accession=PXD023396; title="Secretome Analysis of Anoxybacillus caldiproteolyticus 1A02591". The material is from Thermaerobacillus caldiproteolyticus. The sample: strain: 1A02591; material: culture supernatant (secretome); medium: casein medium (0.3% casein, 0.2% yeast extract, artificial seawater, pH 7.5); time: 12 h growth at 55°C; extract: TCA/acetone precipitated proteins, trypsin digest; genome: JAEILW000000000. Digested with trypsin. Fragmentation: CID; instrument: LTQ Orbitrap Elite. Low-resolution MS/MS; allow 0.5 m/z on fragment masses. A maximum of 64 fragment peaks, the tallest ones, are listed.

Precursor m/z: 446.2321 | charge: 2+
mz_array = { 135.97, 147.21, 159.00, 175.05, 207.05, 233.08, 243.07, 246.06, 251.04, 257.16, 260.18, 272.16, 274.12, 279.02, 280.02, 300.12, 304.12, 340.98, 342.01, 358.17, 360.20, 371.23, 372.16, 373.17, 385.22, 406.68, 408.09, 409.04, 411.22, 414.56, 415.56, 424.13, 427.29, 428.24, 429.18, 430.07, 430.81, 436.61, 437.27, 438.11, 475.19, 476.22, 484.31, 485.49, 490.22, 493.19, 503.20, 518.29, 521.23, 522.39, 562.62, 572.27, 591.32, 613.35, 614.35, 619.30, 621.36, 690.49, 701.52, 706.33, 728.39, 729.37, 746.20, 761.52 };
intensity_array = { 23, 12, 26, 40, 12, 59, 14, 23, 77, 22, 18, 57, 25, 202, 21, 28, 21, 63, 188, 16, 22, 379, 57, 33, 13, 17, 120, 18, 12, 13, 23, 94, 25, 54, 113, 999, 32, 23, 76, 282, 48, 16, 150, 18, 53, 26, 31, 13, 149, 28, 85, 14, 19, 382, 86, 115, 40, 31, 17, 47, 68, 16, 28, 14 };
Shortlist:
1. YDELPVR	99%
Modified residues: none; Formula: C40H62N10O13; Share of listed intensity explained: 41%; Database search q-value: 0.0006; Protein: 6-phospho-beta-glucosidase (HNR31_003242, A0A7V9Z9A0); Protein positions: 29-35; Protein's organism: Thermaerobacillus caldiproteolyticus; Order taken from the database: none
Peak labels: {"y1": 175.05, "a2": 251.04, "y2-NH3": 257.16, "y2": 274.12, "b2": 279.02, "y3": 371.23, "y3 isotope": 372.16, "b3": 408.09, "b3 isotope": 409.04, "precursor-H2O^2+": 437.27, "y4": 484.31, "y4 isotope": 485.49, "a4": 493.19, "b4-H2O": 503.20, "b4": 521.23, "b4 isotope": 522.39, "y5": 613.35, "y5 isotope": 614.35, "y6": 728.39, "y6 isotope": 729.37}